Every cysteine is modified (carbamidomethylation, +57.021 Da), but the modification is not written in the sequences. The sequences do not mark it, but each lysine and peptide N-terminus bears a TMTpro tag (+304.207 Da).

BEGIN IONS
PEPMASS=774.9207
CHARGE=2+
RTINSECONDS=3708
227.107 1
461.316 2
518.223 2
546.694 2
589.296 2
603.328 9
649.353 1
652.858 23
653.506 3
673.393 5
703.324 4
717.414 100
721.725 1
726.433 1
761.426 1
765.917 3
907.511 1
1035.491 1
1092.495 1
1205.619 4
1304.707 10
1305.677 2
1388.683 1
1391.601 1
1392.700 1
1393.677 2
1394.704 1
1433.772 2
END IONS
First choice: RPDAYQGLVEP (prob. 0.99)
Precursor mass error: +0.0 ppm
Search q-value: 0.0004
Organism: Streptomyces formicae
Labelled peaks: 461.316 is b1; 673.393 is b3; 907.511 is b5; 1205.619 is b8; 603.328 is b8++; 1304.707 is b9; 652.858 is b9++; 1433.772 is b10; 717.414 is b10++; 227.107 is y2-H2O; 726.433 is b4-H2O; 765.917 is prec-H2O++

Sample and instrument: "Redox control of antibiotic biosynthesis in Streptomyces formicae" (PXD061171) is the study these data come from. Sample source (organism): Streptomyces formicae. Recorded for this sample: material: whole-cell biomass; medium: SFM agar; time: 5 days growth. Peptides were generated by digestion with trypsin. Recorded with CID fragmentation (instrument: Orbitrap Eclipse).